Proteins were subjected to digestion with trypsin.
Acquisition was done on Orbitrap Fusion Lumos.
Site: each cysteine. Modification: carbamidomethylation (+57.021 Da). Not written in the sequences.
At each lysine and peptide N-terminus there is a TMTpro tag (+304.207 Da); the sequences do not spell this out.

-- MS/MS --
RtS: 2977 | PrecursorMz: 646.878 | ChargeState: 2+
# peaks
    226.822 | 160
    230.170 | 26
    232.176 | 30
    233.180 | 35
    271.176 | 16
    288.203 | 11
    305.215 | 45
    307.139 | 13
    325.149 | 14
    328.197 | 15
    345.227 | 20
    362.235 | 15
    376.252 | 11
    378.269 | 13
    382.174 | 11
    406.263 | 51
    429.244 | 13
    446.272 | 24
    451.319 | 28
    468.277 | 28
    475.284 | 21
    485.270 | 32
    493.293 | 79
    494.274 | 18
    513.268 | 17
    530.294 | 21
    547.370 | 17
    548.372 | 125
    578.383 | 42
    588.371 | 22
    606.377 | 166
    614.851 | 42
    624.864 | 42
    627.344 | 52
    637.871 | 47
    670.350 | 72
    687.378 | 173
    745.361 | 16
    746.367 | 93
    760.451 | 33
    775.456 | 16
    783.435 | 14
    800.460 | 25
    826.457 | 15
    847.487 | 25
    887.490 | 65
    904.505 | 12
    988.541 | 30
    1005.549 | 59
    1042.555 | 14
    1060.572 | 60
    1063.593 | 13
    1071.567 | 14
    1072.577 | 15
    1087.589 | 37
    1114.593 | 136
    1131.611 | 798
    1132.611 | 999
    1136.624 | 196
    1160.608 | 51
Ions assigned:
288.203	y2+
345.227	y3+
446.272	y4+
687.378	y7+
800.460	y8+
887.490	y9+
406.263	b1+
493.293	b2+
606.377	b3+
760.451	b5+
847.487	b6+
1005.549	b8+
271.176	y2-NH3+
328.197	y3-NH3+
429.244	y4-NH3+
670.350	y7-NH3+
783.435	y8-NH3+
475.284	b2-H2O+
588.371	b3-H2O+
378.269	a1+
578.383	a3+
637.871	precursor-H2O++
513.268	int PGSTGL
305.215	whole tag
Proposed sequence: TSLPGSTGLR [very high, 99%]
Modifications: only the fixed ones
Chemical formula: C49[13C]7H98N14[15N]2O18
Backbone bonds with an ion: 7 of 9
Neutral mass: 1291.741 Da
Order taken from the database: P4-G5, L9-R10